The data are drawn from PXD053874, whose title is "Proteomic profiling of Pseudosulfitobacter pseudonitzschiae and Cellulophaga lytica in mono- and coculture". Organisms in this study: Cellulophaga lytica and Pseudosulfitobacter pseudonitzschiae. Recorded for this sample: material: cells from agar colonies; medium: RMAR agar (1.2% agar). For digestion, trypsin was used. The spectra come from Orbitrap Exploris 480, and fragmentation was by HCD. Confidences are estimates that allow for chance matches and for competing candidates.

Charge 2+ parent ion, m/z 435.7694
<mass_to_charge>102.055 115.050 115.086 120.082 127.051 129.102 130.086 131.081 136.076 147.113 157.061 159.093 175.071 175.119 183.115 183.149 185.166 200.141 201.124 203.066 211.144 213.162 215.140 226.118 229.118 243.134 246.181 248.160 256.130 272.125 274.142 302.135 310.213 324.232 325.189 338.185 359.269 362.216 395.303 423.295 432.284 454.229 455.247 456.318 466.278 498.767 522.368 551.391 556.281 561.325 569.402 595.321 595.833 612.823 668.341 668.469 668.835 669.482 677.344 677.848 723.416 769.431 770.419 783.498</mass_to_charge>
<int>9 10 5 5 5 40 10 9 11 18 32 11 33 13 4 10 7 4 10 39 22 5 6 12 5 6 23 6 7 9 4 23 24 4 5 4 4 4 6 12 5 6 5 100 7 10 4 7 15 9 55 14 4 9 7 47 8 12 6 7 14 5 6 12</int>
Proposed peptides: {"SDVLPIVK": "secure, 99%"}
Mods: none; Matched intensity: 58%; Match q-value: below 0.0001; Protein match: Haloacid dehalogenase domain protein hydrolase (Celly_2579, F0RIQ2); Taxon: Cellulophaga lytica; Precursor neutral mass: 869.524 Da; Stretches of unproven order: none
Annotation:
y1-H2O: 129.102
y1-NH3: 130.086
y1: 147.113
a2: 175.071
int LP-CO: 183.149
int VL-CO: 185.166
b2: 203.066
int LP: 211.144
int VL: 213.162
y2: 246.181
a3: 274.142
b3: 302.135
int VLP: 310.213
y3: 359.269
int VLPI: 423.295
y4: 456.318
y5: 569.402
y6: 668.469
y7: 783.498
Further peaks fit a co-eluting peptide: VGDLELDSWKEKYR, charge 4, m/z 435.23; its peaks: y1 175.119, b3 272.125, y2 338.185, y3 466.278, y4 595.321, y5 723.416